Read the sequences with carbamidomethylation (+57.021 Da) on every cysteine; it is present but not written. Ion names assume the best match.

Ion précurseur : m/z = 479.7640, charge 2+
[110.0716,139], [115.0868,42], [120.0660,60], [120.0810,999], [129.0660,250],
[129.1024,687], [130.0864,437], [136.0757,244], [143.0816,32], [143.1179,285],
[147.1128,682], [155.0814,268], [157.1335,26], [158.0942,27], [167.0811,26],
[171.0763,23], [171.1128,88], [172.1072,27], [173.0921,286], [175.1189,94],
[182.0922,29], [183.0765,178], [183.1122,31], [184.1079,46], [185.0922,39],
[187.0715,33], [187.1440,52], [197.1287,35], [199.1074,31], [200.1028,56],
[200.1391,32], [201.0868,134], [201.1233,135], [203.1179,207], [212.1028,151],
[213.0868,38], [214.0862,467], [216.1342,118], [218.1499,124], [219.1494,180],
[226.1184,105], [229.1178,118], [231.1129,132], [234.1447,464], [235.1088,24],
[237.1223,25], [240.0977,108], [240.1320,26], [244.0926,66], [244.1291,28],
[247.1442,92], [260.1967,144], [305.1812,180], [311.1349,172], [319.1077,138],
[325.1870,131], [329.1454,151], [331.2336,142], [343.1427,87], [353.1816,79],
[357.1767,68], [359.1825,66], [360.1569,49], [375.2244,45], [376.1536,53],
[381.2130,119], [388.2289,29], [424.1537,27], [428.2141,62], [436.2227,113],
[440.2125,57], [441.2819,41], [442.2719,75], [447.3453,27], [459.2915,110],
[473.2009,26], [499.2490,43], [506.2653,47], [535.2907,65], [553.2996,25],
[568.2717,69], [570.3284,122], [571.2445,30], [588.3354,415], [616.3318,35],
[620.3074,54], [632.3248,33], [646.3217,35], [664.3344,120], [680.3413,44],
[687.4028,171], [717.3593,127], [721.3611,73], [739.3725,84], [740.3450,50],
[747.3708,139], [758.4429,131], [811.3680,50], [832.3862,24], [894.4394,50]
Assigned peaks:
- 147.1128: y(1) +K
- 260.1967: y(2) +L
- 331.2336: y(3) +A
- 459.2915: y(4) +Q
- 588.3354: y(5) +E
- 687.4028: y(6) +V
- 758.4429: y(7) +A
- 201.0868: b(2) +EA
- 129.1024: y(1)-H2O
- 130.0864: y(1)-NH3
- 441.2819: y(4)-H2O
- 570.3284: y(5)-H2O
- 183.0765: b(2)-H2O
- 353.1816: b(4)-H2O
- 173.0921: a(2)
- 244.1291: a(3)
- 311.1349: internal-EQA-H2O
- 329.1454: internal-EQA
- 357.1767: internal-VEQ
- 428.2141: internal-AVEQ
What it could be:
- EAAVEQALK (confident)
Modifications: none
Calculated monoisotopic mass: 957.5131 Da
Error: +0.4 ppm
Share of listed intensity explained: 35%
Neutral mass: 957.513 Da
Order not shown by the fragments: E1-A2

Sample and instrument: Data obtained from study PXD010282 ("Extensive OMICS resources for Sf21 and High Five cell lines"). The study covers Spodoptera frugiperda and Trichoplusia ni. Proteins were proteolysed with trypsin. The software merged each recognised isotope cluster into one peak at charge 1.